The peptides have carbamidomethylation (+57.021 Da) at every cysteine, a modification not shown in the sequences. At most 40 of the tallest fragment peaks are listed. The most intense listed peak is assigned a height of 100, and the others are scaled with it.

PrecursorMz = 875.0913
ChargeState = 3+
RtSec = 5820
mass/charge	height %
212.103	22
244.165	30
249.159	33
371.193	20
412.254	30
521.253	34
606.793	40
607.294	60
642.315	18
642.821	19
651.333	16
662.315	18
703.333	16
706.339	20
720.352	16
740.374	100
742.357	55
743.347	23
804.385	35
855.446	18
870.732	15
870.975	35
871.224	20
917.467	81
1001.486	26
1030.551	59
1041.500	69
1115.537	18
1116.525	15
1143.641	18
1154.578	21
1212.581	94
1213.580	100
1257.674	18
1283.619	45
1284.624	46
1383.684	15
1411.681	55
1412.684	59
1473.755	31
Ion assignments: [(740.374, "y7"), (1213.580, "y12+i"), (1212.581, "y12"), (1041.500, "b9"), (607.294, "y12(2+)+i"), (1412.684, "b12+i"), (742.357, "b6"), (1411.681, "b12"), (1284.624, "b11+i"), (1283.619, "b11"), (606.793, "y12(2+)"), (521.253, "b9(2+)"), (412.254, "y4"), (244.165, "y2"), (1001.486, "y10"), (212.103, "PN internal"), (1154.578, "b10"), (706.339, "b12(2+)"), (371.193, "LEQ internal"), (642.821, "b11(2+)+i"), (1115.537, "y11"), (642.315, "b11(2+)"), (662.315, "y13-NH3(2+)"), (1383.684, "a12")]
Rank 1: PREPFDLGELEQPNGGFPCAPAPK (90%)
Monoisotopic mass: 2622.2537 Da; Explained intensity: 69%; Backbone bonds with an ion: 10 of 23; Observed mass: 2622.252 Da; Order taken from the database: P1-D6, L7-E9, G15-F17, P18-A20, P21-A22, P23-K24

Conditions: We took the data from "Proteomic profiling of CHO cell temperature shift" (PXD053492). This sample is of Cricetulus griseus origin. Sample details: strain: CHO-K1 (monoclonal antibody producing); material: cells; medium: SFM-II; treatment: 37 °C (no shift). Peptides were generated by digestion with trypsin. Instrument: Orbitrap Eclipse, HCD.